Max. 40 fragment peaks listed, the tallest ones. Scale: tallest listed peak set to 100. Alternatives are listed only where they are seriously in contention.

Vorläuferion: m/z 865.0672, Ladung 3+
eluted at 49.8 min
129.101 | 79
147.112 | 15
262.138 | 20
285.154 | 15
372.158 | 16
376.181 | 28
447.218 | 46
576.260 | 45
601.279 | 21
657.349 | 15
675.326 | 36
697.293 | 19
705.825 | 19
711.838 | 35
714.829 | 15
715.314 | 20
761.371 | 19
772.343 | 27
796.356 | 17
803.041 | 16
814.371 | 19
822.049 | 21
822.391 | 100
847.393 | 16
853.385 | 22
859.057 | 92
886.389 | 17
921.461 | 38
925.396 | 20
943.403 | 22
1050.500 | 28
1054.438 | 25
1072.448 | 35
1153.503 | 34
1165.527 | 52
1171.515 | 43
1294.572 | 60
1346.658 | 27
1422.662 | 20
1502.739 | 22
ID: EGGGGGGKDVEEVKEDEVFVEANDK (99%)
Modified residues: none
Molecular formula: C108H169N29O45
Theoretical neutral mass: 2592.1827 Da
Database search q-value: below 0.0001
Neutral mass: 2592.180 Da
Peak labels:
mz,ion
129.101,y1-H2O
147.112,y1
262.138,y2
376.181,y3
447.218,y4
576.260,y5
675.326,y6
697.293,b9-H2O
705.825,b15-H2O++
711.838,y12++
714.829,b15++
761.371,y13++
772.343,b16++
796.356,b10-H2O
803.041,y23+++
814.371,b10
822.049,y24+++
822.391,y7
859.057,prec-H2O+++
886.389,b18++
921.461,y8
925.396,b11-H2O
943.403,b11
1050.500,y9
1054.438,b12-H2O
1072.448,b12
1153.503,b13-H2O
1165.527,y10
1171.515,b13
1294.572,y11
1422.662,y12

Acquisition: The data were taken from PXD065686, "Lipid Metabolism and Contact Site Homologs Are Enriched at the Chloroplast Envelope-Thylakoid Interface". The analysed material came from Lathyrus oleraceus. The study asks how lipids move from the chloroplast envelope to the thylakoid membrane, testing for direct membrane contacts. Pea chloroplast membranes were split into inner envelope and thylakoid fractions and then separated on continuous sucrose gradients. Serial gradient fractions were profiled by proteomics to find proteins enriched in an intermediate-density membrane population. Conditions of this sample: material: chloroplast membrane fraction; extract: sucrose gradient membrane fraction, in-gel tryptic digest. Digested with trypsin. Acquisition was done on Orbitrap Eclipse.